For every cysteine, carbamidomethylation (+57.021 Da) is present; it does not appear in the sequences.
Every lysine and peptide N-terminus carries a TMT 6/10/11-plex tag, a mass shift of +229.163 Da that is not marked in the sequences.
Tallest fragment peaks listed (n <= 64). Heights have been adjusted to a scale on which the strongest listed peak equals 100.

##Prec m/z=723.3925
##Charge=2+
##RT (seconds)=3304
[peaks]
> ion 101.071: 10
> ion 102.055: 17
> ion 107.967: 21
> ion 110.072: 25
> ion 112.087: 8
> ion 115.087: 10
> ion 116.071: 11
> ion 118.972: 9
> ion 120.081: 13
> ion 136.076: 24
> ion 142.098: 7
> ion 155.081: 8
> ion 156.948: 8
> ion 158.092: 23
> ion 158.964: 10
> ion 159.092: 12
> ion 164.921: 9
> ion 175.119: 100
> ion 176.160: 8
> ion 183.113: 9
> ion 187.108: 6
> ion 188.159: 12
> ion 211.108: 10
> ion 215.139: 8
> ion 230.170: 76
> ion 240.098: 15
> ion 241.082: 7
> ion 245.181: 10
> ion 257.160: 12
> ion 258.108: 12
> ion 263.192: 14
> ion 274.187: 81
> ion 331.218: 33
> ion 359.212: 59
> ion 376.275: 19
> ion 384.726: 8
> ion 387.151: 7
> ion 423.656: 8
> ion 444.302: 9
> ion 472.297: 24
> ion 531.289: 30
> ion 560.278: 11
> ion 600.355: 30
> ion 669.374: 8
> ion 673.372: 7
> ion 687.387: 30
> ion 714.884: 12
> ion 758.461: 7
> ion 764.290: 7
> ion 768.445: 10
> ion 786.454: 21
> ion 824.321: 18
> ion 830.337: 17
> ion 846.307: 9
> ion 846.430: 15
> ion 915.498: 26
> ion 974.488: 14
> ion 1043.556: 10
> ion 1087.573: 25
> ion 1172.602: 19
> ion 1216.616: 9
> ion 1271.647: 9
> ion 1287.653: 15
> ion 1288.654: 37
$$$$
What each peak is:
y1: 175.119
y2: 274.187
y4: 531.289
y7: 846.430
y8: 974.488
y9: 1087.573
b1: 359.212
b2: 472.297
b3: 600.355
b4: 687.387
b5: 786.454
b6: 915.498
b7: 1043.556
b8: 1172.602
y1-17: 158.092
y2-17: 257.160
b4-18: 669.374
b5-18: 768.445
a1: 331.218
a2: 444.302
a5: 758.461
precursor-17^2: 714.884
SV internal: 187.108
EQ-18 internal: 240.098
EQ internal: 258.108
EQE internal: 387.151
Imm-Q: 101.071
Imm-E: 102.055
Imm-R-17: 112.087
cleaved tag: 230.170
Plausible peptides:
  ELQSVEQEVR 99%
Molecular formula: C58[13C]4H105N16[15N]O22
Calculated mass: 1444.7725 Da
Share of listed intensity explained: 64%
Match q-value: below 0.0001
Protein match: FAST kinase domain-containing protein 4 (Tbrg4, Q91YM4)
Position in protein: 162-171
Taxon: Mus musculus
Neutral mass: 1444.770 Da

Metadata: The sample comes from Mus musculus. Digestion protease: trypsin. Run on Q Exactive Plus, fragmented with HCD.